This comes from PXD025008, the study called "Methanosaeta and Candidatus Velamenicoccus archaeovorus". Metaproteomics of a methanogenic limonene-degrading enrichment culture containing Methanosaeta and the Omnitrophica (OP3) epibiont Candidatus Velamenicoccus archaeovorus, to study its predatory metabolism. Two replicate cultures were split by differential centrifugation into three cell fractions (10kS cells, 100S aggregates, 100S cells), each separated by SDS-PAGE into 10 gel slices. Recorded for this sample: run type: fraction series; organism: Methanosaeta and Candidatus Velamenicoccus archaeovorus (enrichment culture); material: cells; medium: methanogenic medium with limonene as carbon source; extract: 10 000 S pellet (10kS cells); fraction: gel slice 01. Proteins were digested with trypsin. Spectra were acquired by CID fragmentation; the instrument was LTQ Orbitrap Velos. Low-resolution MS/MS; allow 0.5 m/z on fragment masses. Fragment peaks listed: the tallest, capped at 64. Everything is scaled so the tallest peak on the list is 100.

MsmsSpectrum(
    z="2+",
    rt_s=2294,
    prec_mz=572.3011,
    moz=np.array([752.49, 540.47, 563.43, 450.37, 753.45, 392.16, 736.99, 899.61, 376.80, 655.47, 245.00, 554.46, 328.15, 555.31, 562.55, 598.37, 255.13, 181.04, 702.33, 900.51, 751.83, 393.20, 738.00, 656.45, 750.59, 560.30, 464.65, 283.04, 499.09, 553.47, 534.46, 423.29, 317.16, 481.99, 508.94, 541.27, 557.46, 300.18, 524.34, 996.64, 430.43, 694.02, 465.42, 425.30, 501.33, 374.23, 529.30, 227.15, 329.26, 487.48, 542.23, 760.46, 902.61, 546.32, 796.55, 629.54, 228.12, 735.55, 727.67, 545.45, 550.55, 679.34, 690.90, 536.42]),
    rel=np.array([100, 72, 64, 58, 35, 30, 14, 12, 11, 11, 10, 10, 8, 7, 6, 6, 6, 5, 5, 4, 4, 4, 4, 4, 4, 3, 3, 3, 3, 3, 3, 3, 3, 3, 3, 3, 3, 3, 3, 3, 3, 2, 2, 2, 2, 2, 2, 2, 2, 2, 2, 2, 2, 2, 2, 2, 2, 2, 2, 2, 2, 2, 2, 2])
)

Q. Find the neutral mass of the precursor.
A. M = (m/z − 1.00728) × 2 = 1142.588 Da.

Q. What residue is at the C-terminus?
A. It is arginine (R).

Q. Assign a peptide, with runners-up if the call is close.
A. M[+15.9949]PFPGPALAAR
Assignment confidence: 99%
Other possibilities: n/a

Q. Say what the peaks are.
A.
- 752.49: y8
- 563.43: precursor-H2O^2
- 450.37: y9^2
- 753.45: y8 13C
- 392.16: b3
- 899.61: y9
- 376.80: y8^2
- 655.47: y7
- 245.00: b2
- 598.37: y6
- 900.51: y9 13C
- 393.20: b3 13C
- 656.45: y7 13C
- 317.16: y3
- 996.64: y10
- 430.43: y4
- 501.33: y5
- 374.23: b3-H2O
- 227.15: b2-H2O
- 546.32: b5